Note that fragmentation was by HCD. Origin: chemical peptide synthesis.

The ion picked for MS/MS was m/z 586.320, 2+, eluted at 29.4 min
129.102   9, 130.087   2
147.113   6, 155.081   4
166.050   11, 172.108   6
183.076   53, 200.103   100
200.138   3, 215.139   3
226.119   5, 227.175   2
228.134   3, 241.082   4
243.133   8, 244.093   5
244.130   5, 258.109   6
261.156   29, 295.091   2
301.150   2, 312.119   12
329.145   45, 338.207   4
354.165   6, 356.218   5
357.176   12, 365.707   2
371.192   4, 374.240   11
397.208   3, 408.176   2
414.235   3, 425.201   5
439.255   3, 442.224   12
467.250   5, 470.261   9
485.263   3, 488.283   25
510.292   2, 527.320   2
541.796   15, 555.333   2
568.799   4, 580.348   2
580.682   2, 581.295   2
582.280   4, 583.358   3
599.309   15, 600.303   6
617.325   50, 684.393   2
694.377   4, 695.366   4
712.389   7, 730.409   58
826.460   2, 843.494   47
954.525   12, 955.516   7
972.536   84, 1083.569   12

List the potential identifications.
- AQELIENINK | 99%

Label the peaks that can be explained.
  129.102 y1-H2O+
  130.087 y1-NH3+
  147.113 y1+
  172.108 a2+
  183.076 b2-NH3+
  200.103 b2+
  200.138 int. NI-CO
  215.139 int. EL-CO
  227.175 int. LI
  228.134 int. NI
  243.133 int. EL
  244.093 int. EN
  244.130 y2-NH3+
  258.109 int. QE
  261.156 y2+
  301.150 a3+
  312.119 b3-NH3+
  329.145 b3+
  338.207 int. ELI-H2O
  356.218 int. ELI
  357.176 int. IEN
  365.707 y6++
  371.192 int. QEL
  374.240 y3+
  425.201 b4-NH3+
  470.261 int. LIEN
  485.263 int. ELIE
  488.283 y4+
  541.796 y9-H2O++
  599.309 y5-H2O+
  600.303 y5-NH3+
  617.325 y5+
  730.409 y6+
  826.460 y7-NH3+
  843.494 y7+
  954.525 y8-H2O+
  955.516 y8-NH3+
  972.536 y8+
  1083.569 y9-NH3+